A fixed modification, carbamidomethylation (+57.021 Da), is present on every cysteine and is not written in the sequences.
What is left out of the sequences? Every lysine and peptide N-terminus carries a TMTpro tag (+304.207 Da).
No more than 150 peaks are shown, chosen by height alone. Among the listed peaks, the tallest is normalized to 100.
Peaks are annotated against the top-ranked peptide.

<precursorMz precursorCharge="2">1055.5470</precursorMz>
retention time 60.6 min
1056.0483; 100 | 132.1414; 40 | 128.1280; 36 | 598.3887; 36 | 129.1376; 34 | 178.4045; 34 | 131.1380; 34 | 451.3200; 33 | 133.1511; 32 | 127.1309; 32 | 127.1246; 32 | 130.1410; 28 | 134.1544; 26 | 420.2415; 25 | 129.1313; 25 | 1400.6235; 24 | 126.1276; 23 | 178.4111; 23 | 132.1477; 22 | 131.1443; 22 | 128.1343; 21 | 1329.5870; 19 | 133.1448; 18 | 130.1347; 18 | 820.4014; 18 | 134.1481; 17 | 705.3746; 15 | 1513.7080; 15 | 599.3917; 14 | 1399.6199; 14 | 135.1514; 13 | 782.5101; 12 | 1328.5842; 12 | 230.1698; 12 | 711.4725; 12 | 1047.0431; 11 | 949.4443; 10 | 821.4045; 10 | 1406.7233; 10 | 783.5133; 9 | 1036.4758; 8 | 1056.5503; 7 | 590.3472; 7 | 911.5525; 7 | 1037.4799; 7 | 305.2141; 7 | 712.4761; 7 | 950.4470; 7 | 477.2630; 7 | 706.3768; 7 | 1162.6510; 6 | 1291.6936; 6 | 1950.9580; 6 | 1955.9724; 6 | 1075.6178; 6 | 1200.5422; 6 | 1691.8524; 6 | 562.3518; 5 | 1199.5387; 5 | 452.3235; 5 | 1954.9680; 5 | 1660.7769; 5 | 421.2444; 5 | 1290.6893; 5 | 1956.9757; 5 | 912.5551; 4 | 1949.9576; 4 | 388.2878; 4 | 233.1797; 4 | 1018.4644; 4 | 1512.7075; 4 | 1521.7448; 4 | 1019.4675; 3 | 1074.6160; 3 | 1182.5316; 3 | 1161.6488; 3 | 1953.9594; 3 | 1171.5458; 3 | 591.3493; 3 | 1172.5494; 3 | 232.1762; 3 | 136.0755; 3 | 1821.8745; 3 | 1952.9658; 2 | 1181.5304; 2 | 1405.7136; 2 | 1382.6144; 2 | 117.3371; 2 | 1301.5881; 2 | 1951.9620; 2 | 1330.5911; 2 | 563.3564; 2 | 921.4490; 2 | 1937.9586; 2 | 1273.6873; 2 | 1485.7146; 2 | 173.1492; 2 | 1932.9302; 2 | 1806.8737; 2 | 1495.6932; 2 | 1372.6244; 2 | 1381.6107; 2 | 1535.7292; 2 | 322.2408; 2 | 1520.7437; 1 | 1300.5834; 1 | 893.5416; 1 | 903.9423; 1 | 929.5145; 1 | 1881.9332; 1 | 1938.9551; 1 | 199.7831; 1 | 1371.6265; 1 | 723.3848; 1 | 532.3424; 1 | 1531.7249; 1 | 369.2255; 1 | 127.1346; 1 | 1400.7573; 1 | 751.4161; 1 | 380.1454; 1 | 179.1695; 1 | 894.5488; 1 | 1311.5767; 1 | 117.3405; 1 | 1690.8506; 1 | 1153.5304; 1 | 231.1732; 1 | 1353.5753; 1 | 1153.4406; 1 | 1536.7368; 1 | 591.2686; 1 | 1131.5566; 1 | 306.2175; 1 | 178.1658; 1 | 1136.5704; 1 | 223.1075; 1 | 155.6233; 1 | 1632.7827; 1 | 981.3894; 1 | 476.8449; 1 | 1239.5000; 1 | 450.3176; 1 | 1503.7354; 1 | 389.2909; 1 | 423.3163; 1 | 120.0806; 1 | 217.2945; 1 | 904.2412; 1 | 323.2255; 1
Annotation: {"132.1414": "reporter", "128.1280": "reporter", "598.3887": "y2+", "129.1376": "reporter", "131.1380": "reporter", "451.3200": "y1+", "133.1511": "reporter", "127.1309": "reporter", "127.1246": "reporter", "130.1410": "reporter", "134.1544": "reporter", "420.2415": "b1+", "129.1313": "reporter", "126.1276": "reporter", "132.1477": "reporter", "131.1443": "reporter", "128.1343": "reporter", "1329.5870": "b9+ isotope", "133.1448": "reporter", "130.1347": "reporter", "820.4014": "b5+", "134.1481": "reporter", "705.3746": "b4+", "599.3917": "y2+ isotope", "1399.6199": "b10+", "135.1514": "reporter", "782.5101": "y4+", "1328.5842": "b9+", "711.4725": "y3+", "949.4443": "b6+", "821.4045": "b5+ isotope", "783.5133": "y4+ isotope", "1036.4758": "b7+", "590.3472": "b3+", "911.5525": "y5+", "1037.4799": "b7+ isotope", "305.2141": "intact tag", "712.4761": "y3+ isotope", "950.4470": "b6+ isotope", "477.2630": "b2+", "706.3768": "b4+ isotope", "1291.6936": "y8+ isotope", "1200.5422": "b8+ isotope", "562.3518": "a3+", "1199.5387": "b8+", "452.3235": "y1+ isotope", "421.2444": "b1+ isotope", "1290.6893": "y8+", "912.5551": "y5+ isotope", "1018.4644": "b7-H2O+", "1512.7075": "b11+", "1019.4675": "b7-H2O+ isotope", "1074.6160": "y6+", "1182.5316": "b8-H2O+ isotope", "1161.6488": "y7+", "1171.5458": "a8+", "591.3493": "b3+ isotope", "1172.5494": "a8+ isotope", "136.0755": "imm. Y", "1181.5304": "b8-H2O+", "1405.7136": "y9+", "1382.6144": "b10-H2O+ isotope", "1301.5881": "a9+ isotope", "1330.5911": "b9+ 2nd isotope", "563.3564": "a3+ isotope", "921.4490": "a6+", "1372.6244": "a10+ isotope", "1381.6107": "b10-H2O+", "1520.7437": "y10+", "1300.5834": "a9+", "893.5416": "y5-H2O+", "1371.6265": "a10+", "127.1346": "reporter", "380.1454": "internal-ESY", "894.5488": "y5-H2O+ isotope", "1690.8506": "y12+", "306.2175": "intact tag isotope", "120.0806": "imm. F"}
Top hit: DGIDDESYEAIFK, secure, 99%
Monoisotopic mass: 2109.0763 Da | Share of listed intensity explained: 71% | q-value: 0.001 | Protein match: Histone deacetylase 1 (HDAC1, Q13547) | Location: 230-242 | Neutral mass: 2109.079 Da | Residues the ladder does not order: none

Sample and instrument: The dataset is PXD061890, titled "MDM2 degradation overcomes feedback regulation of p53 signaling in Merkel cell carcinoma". Organism(s): Homo sapiens. Peptides were generated by digestion with trypsin. Tandem mass spectra were obtained on Orbitrap Fusion Lumos by means of HCD fragmentation.